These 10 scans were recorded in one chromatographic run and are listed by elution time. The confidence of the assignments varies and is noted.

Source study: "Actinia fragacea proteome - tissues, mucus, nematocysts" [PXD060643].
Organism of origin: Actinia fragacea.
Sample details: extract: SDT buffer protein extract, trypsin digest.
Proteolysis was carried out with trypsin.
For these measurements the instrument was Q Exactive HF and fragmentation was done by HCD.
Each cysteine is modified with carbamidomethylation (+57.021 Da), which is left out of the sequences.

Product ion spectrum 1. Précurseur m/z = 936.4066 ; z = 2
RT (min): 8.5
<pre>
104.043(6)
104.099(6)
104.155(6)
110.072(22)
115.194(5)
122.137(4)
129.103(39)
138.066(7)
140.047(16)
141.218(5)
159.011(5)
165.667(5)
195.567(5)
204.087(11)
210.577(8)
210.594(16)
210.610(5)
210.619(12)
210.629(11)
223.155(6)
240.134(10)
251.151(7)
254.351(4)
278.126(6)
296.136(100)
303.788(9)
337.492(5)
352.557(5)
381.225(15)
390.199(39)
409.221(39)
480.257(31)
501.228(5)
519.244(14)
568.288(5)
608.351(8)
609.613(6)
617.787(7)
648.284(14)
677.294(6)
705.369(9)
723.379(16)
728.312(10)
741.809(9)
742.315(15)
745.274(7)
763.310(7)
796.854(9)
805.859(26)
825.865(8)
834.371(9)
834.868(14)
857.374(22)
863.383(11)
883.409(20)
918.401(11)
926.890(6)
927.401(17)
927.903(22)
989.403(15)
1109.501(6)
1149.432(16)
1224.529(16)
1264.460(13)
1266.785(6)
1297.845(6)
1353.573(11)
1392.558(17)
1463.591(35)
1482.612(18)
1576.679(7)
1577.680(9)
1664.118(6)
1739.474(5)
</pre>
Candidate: none found

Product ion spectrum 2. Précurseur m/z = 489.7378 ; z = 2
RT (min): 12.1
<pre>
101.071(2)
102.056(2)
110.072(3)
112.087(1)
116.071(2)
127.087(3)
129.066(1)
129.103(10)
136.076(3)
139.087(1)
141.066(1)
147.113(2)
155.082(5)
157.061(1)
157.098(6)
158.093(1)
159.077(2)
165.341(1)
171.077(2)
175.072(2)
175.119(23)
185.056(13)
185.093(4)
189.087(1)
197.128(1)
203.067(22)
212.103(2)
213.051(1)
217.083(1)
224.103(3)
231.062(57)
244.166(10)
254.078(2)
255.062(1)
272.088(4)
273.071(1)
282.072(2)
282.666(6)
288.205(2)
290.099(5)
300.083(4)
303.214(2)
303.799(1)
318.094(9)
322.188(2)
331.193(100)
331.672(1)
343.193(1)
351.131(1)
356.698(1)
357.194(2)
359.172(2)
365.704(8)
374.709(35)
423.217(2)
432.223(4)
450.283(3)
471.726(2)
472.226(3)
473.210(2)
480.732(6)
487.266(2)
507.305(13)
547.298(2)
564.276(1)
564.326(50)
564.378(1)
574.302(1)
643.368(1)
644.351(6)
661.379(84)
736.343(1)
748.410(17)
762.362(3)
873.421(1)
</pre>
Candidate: DDSPGGFKR
Certainty: high, 99%
Backbone bonds with an ion: 8 of 8
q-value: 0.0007
Termini: one end was not made by the enzyme
Order taken from the database: none
Peak assignments: 112.087 [imm. R-NH3] | 127.087 [int(PG-CO)] | 155.082 [int(PG)] | 157.098 [int(SP-CO)] | 158.093 [y1-NH3] | 175.119 [y1] | 185.093 [int(SP)] | 203.067 [a2] | 212.103 [int(PGG)] | 213.051 [b2-H2O] | 231.062 [b2] | 282.666 [y5^2] | 290.099 [a3] | 300.083 [b3-H2O] | 303.214 [y2] | 318.094 [b3] | 331.193 [y6^2] | 359.172 [int(PGGF)] | 365.704 [y7-H2O^2] | 374.709 [y7^2] | 423.217 [y8-H2O^2] | 432.223 [y8^2] | 450.283 [y3] | 480.732 [precursor-H2O^2] | 487.266 [int(PGGFK)] | 507.305 [y4] | 547.298 [y5-NH3] | 564.326 [y5] | 644.351 [y6-NH3] | 661.379 [y6] | 748.410 [y7]

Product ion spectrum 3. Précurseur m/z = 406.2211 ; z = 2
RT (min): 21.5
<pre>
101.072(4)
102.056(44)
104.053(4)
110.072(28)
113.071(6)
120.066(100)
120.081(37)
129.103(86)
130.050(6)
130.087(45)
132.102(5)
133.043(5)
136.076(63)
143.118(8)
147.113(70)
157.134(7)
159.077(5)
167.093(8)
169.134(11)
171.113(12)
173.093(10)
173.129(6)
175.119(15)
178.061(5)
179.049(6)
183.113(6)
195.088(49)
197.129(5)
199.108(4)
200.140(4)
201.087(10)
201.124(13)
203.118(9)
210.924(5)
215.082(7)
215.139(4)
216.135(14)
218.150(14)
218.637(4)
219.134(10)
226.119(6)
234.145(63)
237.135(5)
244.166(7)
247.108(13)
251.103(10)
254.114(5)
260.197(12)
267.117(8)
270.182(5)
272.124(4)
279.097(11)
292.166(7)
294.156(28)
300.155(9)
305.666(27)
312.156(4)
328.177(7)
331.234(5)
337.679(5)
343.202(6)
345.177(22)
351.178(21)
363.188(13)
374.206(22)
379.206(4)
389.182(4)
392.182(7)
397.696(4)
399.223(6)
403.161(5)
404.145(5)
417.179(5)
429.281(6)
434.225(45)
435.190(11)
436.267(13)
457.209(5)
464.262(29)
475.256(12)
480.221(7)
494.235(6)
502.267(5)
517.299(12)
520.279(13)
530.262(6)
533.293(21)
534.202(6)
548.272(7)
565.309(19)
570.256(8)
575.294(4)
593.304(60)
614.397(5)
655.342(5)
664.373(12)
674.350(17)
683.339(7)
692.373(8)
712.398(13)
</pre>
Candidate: GHVGIEVT
Certainty: high, 99%
Backbone bonds with an ion: 6 of 7
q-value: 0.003
Termini: one end was not made by the enzyme
Order taken from the database: G1-H2
Peak assignments: 102.056 [y1-H2O] | 110.072 [imm. H] | 120.066 [y1] | 167.093 [a2] | 195.088 [b2] | 201.124 [y2-H2O] | 219.134 [y2] | 270.182 [int(VGI)] | 294.156 [b3] | 300.155 [int(GIE)] | 351.178 [b4] | 399.223 [int(VGIE)] | 436.267 [a5] | 464.262 [b5] | 565.309 [a6] | 575.294 [b6-H2O] | 593.304 [b6] | 692.373 [b7]

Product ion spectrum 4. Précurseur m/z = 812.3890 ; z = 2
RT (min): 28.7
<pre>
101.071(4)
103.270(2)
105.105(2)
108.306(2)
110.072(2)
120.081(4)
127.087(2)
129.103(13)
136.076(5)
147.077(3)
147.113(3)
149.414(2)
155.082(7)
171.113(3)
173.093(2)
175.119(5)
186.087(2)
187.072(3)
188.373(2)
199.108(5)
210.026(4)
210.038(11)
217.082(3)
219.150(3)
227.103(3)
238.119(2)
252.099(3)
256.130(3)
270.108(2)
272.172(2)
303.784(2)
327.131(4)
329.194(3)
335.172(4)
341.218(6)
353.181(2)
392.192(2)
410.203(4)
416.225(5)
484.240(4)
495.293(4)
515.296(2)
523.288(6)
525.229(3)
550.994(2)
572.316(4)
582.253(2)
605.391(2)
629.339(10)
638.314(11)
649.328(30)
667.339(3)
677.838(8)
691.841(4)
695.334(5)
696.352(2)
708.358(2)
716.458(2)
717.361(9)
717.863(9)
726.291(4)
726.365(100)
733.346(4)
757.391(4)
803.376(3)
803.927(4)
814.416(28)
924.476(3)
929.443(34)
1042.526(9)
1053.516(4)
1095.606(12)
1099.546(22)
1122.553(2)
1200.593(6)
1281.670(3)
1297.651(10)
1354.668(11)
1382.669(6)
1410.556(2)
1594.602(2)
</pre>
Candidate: no reliable match

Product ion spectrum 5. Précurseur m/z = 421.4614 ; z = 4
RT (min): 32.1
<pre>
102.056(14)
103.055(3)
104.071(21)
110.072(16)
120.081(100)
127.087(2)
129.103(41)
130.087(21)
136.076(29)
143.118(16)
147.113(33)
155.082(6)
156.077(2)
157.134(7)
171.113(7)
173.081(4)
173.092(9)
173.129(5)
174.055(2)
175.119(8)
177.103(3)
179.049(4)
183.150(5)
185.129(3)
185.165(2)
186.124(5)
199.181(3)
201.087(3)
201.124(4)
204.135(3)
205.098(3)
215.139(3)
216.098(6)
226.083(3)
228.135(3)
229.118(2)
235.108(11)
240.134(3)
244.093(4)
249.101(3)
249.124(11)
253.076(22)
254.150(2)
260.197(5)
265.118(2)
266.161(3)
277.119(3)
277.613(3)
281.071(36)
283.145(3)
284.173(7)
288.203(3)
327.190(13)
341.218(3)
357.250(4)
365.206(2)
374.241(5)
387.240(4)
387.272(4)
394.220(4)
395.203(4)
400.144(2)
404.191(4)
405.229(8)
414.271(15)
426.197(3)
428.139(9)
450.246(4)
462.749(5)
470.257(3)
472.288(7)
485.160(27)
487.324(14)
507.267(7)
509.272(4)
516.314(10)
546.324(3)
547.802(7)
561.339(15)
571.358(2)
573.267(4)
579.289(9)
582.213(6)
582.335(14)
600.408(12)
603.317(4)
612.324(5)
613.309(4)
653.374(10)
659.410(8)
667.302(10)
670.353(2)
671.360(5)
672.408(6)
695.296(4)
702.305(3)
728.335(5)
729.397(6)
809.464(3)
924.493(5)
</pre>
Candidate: AEEKGFEYFGIQHK
Certainty: fairly high, 85%
Backbone bonds with an ion: 6 of 13
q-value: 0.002
Termini: one end was not made by the enzyme
Order taken from the database: A1-E2, E3-K4, G5-Y8, G10-Q12
Peak assignments: 102.056 [imm. E] | 110.072 [imm. H] | 120.081 [imm. F] | 129.103 [y1-H2O] | 130.087 [y1-NH3] | 136.076 [imm. Y] | 147.113 [y1] | 173.092 [a2] | 201.087 [b2] | 249.124 [b5-H2O^2] | 266.161 [y2-H2O] | 284.173 [y2] | 365.206 [y6^2] | 394.220 [y3-H2O] | 395.203 [y3-NH3] | 582.335 [y5] | 613.309 [y10^2] | 729.397 [y6]

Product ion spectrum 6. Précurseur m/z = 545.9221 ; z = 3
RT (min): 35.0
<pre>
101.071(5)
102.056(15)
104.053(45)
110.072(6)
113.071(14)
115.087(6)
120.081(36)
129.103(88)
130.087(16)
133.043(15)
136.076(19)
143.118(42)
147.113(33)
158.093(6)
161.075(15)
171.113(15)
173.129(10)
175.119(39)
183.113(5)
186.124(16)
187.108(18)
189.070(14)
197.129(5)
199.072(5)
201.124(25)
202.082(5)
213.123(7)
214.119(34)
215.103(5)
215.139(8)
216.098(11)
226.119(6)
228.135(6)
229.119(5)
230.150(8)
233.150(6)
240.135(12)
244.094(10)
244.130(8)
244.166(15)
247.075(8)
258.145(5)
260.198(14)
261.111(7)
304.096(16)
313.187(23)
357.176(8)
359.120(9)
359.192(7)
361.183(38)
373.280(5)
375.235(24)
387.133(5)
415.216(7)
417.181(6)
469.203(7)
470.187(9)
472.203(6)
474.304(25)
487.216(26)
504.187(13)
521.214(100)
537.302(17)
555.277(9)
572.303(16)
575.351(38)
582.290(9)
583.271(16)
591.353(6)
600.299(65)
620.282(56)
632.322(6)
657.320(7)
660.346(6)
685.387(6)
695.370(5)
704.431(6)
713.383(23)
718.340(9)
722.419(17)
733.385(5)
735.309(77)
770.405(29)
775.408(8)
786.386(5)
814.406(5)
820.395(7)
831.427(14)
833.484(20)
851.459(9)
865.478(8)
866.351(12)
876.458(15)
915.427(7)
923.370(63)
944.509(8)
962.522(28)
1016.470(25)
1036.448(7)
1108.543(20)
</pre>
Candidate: KDNEIIGMDVCGER
Certainty: high, 99%
Backbone bonds with an ion: 10 of 13
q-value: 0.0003
Termini: one end was not made by the enzyme
Order taken from the database: K1-D2, N3-E4, G12-E13
Peak assignments: 102.056 [imm. E] | 104.053 [imm. M] | 133.043 [imm. C(cam)] | 143.118 [int(IG-CO)] | 158.093 [y1-NH3] | 161.075 [int(GM-CO)] | 171.113 [int(IG)] | 175.119 [y1] | 187.108 [int(DV-CO)] | 189.070 [int(GM)] | 215.103 [int(DV)] | 216.098 [int(NE-CO)] | 226.119 [b2-H2O] | 244.094 [int(NE)] | 244.130 [b2] | 247.075 [int(MD)] | 261.111 [y4^2] | 304.096 [int(GMD)] | 357.176 [int(NEI)] | 359.120 [int(DNE)] | 361.183 [y3] | 417.181 [int(IGMD)] | 469.203 [b4-H2O] | 470.187 [b4-NH3] | 472.203 [int(DNEI)] | 487.216 [b4] | 504.187 [y4-NH3] | 521.214 [y4] | 572.303 [a5] | 582.290 [b5-H2O] | 583.271 [b5-NH3] | 600.299 [b5] | 620.282 [y5] | 685.387 [a6] | 695.370 [b6-H2O] | 713.383 [b6] | 735.309 [y6] | 770.405 [b7] | 866.351 [y7] | 923.370 [y8] | 1016.470 [b9] | 1036.448 [y9]

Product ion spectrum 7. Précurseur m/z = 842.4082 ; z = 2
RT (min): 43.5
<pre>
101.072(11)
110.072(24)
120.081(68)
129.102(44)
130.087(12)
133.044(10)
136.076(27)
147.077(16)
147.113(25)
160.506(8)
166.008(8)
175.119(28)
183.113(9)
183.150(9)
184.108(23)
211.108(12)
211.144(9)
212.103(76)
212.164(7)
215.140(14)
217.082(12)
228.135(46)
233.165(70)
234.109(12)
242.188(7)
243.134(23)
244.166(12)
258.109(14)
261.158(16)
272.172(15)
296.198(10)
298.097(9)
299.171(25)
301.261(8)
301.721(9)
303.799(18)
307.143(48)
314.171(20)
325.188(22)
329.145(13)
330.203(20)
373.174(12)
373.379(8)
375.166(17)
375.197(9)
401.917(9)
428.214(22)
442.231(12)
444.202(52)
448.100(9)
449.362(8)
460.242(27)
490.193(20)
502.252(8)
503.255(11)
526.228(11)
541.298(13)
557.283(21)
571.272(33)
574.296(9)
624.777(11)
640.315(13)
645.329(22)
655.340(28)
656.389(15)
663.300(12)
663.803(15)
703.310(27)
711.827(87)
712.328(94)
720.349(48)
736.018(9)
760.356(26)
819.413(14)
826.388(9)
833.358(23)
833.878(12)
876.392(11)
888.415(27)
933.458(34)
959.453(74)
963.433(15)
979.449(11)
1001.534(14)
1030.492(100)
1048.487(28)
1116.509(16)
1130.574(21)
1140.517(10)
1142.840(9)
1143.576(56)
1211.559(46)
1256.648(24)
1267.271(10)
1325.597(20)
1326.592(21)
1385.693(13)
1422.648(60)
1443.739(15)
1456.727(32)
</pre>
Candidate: FLPNYDNVYLHCK via the M+1 peak
Certainty: high, 99%
Backbone bonds with an ion: 11 of 12
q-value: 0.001
Order taken from the database: F1-L2
Peak assignments: 110.072 [imm. H] | 120.081 [imm. F] | 129.102 [y1-H2O] | 130.087 [y1-NH3] | 133.044 [imm. C(cam)] | 136.076 [imm. Y] | 147.113 [y1] | 233.165 [a2] | 261.158 [b2] | 307.143 [y2] | 325.188 [int(LPN)] | 329.145 [int(DNV)] | 375.166 [int(PNY)] | 444.202 [y3] | 490.193 [int(PNYD)] | 557.283 [y4] | 663.300 [y10^2] | 663.803 [y10^2+i] | 711.827 [y11^2] | 712.328 [y11^2+i] | 720.349 [y5] | 819.413 [y6] | 933.458 [y7] | 1048.487 [y8] | 1211.559 [y9] | 1325.597 [y10] | 1326.592 [y10+i] | 1422.648 [y11]

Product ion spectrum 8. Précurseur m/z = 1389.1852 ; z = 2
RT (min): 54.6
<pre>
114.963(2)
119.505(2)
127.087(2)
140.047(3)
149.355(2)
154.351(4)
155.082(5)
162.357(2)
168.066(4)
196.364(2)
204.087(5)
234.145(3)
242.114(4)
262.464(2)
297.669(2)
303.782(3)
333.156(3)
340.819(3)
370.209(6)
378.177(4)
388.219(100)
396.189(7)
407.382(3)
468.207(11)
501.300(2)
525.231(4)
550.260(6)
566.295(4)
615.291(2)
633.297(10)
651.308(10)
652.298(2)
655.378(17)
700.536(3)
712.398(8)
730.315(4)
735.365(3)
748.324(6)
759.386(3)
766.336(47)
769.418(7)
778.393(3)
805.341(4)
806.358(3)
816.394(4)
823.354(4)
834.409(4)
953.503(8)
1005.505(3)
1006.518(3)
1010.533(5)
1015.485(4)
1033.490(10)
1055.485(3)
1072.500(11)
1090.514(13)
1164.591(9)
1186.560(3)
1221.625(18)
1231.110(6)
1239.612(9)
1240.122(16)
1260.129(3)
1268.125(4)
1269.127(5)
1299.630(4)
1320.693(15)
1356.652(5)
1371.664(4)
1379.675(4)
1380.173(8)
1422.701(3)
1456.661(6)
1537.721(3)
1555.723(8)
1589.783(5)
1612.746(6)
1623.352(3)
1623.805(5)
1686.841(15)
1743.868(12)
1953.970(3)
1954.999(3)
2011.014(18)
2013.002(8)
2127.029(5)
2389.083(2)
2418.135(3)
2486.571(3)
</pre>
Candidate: GPSGPP[Oxidation]GSNGPLGPPGDVGPGGPSGGPGLPGSK
Certainty: very low, 30%
Runners-up: GPSGPP[Oxidation]GSNGPLGPPGDVGPGGPSGGPGIPGSK (very low, 30%)
The I/L forms fit the peaks equally well.
Peak assignments, assuming the first: 127.087 [a2] | 155.082 [b2] | 234.145 [y2] | 242.114 [b3] | 370.209 [y4-H2O] | 378.177 [b5-H2O] | 388.219 [y4] | 396.189 [b5] | 501.300 [y5] | 655.378 [y7] | 712.398 [y8] | 769.418 [y9] | 953.503 [y11] | 1010.533 [y12] | 1164.591 [y14] | 1221.625 [y15] | 1231.110 [y29-H2O^2] | 1240.122 [y29^2] | 1260.129 [y30-NH3^2] | 1320.693 [y16] | 1380.173 [precursor-H2O^2] | 1589.783 [y19] | 1686.841 [y20] | 1743.868 [y21] | 2011.014 [y24]

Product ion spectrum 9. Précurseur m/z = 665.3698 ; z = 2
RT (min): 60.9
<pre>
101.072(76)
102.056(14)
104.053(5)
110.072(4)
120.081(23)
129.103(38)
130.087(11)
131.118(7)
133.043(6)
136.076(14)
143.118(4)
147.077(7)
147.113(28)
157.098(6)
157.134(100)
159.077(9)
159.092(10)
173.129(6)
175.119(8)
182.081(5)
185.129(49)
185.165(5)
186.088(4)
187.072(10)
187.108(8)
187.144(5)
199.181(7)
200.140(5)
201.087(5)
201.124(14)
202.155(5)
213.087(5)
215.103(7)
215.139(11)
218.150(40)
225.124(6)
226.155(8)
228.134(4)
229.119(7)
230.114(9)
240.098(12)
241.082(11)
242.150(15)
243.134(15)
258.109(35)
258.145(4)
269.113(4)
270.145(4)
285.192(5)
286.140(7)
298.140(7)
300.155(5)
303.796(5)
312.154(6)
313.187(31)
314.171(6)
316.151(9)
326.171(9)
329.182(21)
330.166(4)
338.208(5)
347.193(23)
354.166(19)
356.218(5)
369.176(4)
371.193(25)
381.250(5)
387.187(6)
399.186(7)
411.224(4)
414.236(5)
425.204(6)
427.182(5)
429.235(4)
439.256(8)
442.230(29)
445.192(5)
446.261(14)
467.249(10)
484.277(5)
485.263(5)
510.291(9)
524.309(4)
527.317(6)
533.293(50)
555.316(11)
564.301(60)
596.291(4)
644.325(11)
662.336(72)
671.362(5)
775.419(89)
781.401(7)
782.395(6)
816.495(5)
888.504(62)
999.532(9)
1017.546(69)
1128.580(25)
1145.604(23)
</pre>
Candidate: unidentified

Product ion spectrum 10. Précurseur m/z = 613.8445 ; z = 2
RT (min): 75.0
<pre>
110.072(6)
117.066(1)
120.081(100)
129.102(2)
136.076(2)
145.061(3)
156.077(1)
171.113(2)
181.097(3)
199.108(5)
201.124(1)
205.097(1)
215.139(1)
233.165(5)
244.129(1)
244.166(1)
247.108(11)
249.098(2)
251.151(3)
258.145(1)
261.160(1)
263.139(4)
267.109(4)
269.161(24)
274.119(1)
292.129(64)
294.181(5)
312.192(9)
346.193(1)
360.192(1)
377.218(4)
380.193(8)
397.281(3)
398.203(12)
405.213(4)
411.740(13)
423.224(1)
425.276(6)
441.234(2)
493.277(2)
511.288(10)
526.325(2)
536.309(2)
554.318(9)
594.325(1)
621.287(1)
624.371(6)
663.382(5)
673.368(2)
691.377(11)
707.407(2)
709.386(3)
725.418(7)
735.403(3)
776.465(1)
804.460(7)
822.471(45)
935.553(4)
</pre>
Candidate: SGFLPTIIEHL
Certainty: high, 99%
Backbone bonds with an ion: 8 of 10
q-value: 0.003
Termini: one end was not made by the enzyme
Order taken from the database: S1-G2, H10-L11
Peak assignments: 110.072 [imm. H] | 117.066 [a2] | 120.081 [imm. F] | 145.061 [b2] | 171.113 [int(PT-CO)] | 181.097 [int(PT-H2O)] | 199.108 [int(PT)] | 205.097 [int(GF)] | 215.139 [int(TI)] | 233.165 [int(FL-CO)] | 249.098 [int(EH-H2O)] | 251.151 [y2-H2O] | 261.160 [int(FL)] | 267.109 [int(EH)] | 269.161 [y2] | 274.119 [b3-H2O] | 292.129 [b3] | 294.181 [int(LPT-H2O)] | 312.192 [int(LPT)] | 377.218 [a4] | 380.193 [y3-H2O] | 398.203 [y3] | 405.213 [b4] | 411.740 [y7^2] | 425.276 [int(LPTI)] | 493.277 [y4-H2O] | 511.288 [y4] | 554.318 [int(PTIIE)] | 624.371 [y5] | 691.377 [int(PTIIEH)] | 707.407 [y6-H2O] | 725.418 [y6] | 804.460 [y7-H2O] | 822.471 [y7] | 935.553 [y8]